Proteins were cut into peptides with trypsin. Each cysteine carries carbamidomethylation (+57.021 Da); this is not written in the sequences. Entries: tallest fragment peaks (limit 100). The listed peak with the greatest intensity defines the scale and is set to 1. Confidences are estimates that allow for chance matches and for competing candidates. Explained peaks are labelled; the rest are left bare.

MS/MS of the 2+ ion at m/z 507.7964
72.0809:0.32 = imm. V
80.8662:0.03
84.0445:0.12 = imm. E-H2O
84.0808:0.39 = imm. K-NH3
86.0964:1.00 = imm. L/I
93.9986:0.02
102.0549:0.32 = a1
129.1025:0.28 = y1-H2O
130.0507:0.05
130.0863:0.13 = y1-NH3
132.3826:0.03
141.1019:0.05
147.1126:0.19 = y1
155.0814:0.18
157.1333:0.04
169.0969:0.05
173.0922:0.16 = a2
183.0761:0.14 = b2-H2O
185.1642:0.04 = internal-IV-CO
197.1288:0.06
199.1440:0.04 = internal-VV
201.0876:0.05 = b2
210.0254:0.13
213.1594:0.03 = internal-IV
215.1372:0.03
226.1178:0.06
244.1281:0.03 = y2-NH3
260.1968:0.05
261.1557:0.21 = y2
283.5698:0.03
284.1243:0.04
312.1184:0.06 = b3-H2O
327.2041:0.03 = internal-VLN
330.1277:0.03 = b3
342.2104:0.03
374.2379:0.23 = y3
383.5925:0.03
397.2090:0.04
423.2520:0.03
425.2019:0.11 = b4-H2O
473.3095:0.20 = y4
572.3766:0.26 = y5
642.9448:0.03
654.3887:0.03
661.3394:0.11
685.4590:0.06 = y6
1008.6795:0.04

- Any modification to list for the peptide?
  No, none to report.

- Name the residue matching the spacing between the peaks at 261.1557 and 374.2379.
  With a residue mass of 113.0841, leucine or isoleucine (L/I) matches the gap of 113.0822.

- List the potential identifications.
  EAEIVVLNK 0.99

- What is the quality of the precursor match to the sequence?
  Calculated m/z 507.7951 implies an error of +2.5 ppm.

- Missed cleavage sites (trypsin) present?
  There are none.